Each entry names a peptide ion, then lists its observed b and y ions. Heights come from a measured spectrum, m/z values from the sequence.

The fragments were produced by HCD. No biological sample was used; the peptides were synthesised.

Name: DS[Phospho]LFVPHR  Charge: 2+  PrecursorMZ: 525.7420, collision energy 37
175.1190[260] <y1> / 283.0326[20] <b2> / 312.1779[60] <y2> / 396.1166[20] <b3> / 409.2306[1000] <y3> / 508.2990[380] <y4> / 655.3674[600] <y5> / 768.4515[30] <y6>

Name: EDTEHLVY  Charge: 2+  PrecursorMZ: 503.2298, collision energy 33
182.0812[1000] <y1> / 245.0768[54] <b2> / 281.1496[76] <y2> / 363.1587[22] <b6^2+> / 381.1951[33] <y6^2+> / 531.2925[33] <y4> / 612.2260[272] <b5> / 660.3351[11] <y5> / 725.3101[283] <b6> / 761.3828[33] <y6>
824.3785[76] <b7> / 876.4098[22] <y7>

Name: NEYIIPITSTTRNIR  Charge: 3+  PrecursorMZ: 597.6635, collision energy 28
175.1190[40] <y1> / 244.0928[260] <b2> / 407.1561[230] <b3> / 474.7647[10] <y8^2+> / 520.2402[60] <b4> / 531.3067[10] <y9^2+> / 579.8331[890] <y10^2+> / 636.3751[610] <y11^2+> / 692.9172[680] <y12^2+> / 774.4489[1000] <y13^2+>
838.9702[30] <y14^2+> / 1158.6589[20] <y10>

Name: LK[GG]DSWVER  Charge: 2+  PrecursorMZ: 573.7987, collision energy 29
175.1190[100] <y1> / 304.1616[90] <y2> / 356.2292[90] <b2> / 403.2299[90] <y3> / 471.2562[70] <b3> / 517.2567[320] <y7^2+> / 558.2882[10] <b4> / 589.3093[80] <y4> / 676.3413[270] <y5> / 744.3675[20] <b5>
791.3682[1000] <y6> / 843.4359[20] <b6> / 1033.5061[140] <y7>

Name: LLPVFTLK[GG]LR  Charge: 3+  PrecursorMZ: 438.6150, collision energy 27
175.1190[70] <y1> / 227.1754[290] <b2> / 265.6741[20] <y3^2+> / 288.2030[170] <y2> / 322.2161[30] <y4^2+> / 372.7400[20] <y5^2+> / 423.2966[20] <b4> / 446.2742[60] <y6^2+> / 495.8084[20] <y7^2+> / 530.3409[300] <y3>
544.3348[780] <y8^2+> / 570.3650[10] <b5> / 600.8768[40] <y9^2+> / 643.4250[200] <y4> / 671.4127[10] <b6> / 744.4727[350] <y5> / 891.5411[1000] <y6> / 990.6095[160] <y7>

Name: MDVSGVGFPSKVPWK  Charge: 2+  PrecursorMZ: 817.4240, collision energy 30
147.1128[90] <y1> / 247.0747[530] <b2> / 346.1431[240] <b3> / 433.1751[80] <b4> / 490.1966[230] <b5> / 589.2650[110] <b6> / 644.8561[150] <y12^2+> / 646.2865[60] <b7> / 657.4083[90] <y5> / 694.3903[110] <y13^2+>
744.4403[50] <y6> / 751.9037[30] <y14^2+> / 793.3549[110] <b8> / 841.4930[990] <y7> / 890.4077[30] <b9> / 977.4397[30] <b10> / 988.5615[210] <y8> / 1045.5829[1000] <y9> / 1144.6514[140] <y10> / 1201.6729[270] <y11>
1288.7048[320] <y12> / 1387.7732[50] <y13>

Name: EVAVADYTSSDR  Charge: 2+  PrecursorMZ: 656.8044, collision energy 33
175.1190[150] <y1> / 229.1183[280] <b2> / 290.1459[20] <y2> / 300.1554[360] <b3> / 377.1779[30] <y3> / 399.2238[40] <b4> / 464.2100[100] <y4> / 565.2576[190] <y5> / 728.3210[400] <y6> / 843.3479[410] <y7>
914.3850[1000] <y8> / 1013.4534[250] <y9> / 1084.4906[380] <y10>

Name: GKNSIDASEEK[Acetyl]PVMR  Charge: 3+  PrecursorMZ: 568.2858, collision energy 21
175.1190[20] <y1> / 186.1237[20] <b2> / 251.6440[190] <y4^2+> / 306.1594[40] <y2> / 336.6967[60] <y5^2+> / 387.1987[20] <b4> / 401.2180[70] <y6^2+> / 405.2278[20] <y3> / 451.7143[40] <b9^2+> / 465.7393[70] <y7^2+>
500.2827[20] <b5> / 502.2806[1000] <y4> / 509.2553[60] <y8^2+> / 516.2357[60] <b10^2+> / 601.2884[150] <b11^2+> / 602.2874[20] <y10^2+> / 615.3097[50] <b6> / 672.3862[140] <y5> / 686.3468[90] <b7> / 699.3490[10] <b13^2+>
773.3788[70] <b8> / 801.4287[200] <y6> / 902.4214[90] <b9> / 930.4713[20] <y7> / 1031.4640[30] <b10> / 1201.5696[60] <b11>